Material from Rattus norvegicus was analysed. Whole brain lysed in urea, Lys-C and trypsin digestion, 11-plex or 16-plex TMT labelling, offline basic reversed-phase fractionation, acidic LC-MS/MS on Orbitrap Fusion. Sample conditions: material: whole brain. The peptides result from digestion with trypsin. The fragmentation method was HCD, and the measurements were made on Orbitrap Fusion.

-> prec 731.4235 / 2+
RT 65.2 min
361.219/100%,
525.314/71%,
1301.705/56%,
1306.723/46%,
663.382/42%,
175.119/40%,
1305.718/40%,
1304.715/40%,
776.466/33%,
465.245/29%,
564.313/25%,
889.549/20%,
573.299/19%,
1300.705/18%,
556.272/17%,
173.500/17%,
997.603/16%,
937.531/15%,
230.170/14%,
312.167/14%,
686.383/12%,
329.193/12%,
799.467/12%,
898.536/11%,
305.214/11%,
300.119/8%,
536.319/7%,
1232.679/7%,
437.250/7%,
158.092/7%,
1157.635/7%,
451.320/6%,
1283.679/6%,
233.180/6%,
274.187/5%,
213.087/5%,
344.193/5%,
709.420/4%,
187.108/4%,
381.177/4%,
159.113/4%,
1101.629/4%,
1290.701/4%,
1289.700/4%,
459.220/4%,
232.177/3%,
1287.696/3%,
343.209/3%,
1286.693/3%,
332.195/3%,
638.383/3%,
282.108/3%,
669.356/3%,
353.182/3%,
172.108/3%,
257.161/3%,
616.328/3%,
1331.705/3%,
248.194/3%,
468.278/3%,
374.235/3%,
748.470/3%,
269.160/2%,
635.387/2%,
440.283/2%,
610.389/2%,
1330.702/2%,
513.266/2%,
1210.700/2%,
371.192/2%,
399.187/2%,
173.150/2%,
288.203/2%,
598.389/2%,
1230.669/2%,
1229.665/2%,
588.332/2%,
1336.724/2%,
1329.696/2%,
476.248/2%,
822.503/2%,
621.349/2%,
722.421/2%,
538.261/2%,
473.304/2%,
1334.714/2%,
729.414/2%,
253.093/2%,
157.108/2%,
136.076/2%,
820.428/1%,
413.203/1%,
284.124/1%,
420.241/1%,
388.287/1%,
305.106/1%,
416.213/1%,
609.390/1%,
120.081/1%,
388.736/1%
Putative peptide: (tmtpro)-C(cam)VVILPDSVR
Estimated probability: 0.99
Modifications: a TMTpro tag on the N-terminus and carbamidomethylation on C1
Calculated monoisotopic mass: 1460.8346 Da
Precursor error: -1.5 ppm
Explained intensity: 50%
Bond coverage: 9 of 9
From protein: Cystathionine beta-synthase (Cbs, P32232)
Position in protein: 367-376
Species: Rattus norvegicus
Explained peaks: y1-H2O (157.11) | y1-NH3 (158.09) | int(SV-CO) (159.11) | y1 (175.12) | int(SV) (187.11) | int(PD) (213.09) | y2-NH3 (257.16) | y2 (274.19) | int(PDS-H2O) (282.11) | int(PDS) (300.12) | tag ion (305.21) | y3-H2O (343.21) | y3-NH3 (344.19) | y3 (361.22) | int(PDSV) (399.19) | int(LPDS) (413.20) | a1 (437.25) | y4-NH3 (459.22) | b1 (465.25) | y4 (476.25) | a2 (536.32) | y5-NH3 (556.27) | b2 (564.31) | y5 (573.30) | a3 (635.39) | b3 (663.38) | y6-NH3 (669.36) | y6 (686.38) | prec-H2O^2 (722.42) | a4 (748.47) | b4 (776.47) | y7 (799.47) | b5 (889.55) | y8 (898.54) | y9 (997.60) | b7 (1101.63)
Probably mixed in: (tmtpro)-YGLALDPVPGR (2+), giving y3 (329.19) | y5 (525.31) | b3 (638.38) | b4 (709.42) | b5 (822.50) | b6 (937.53)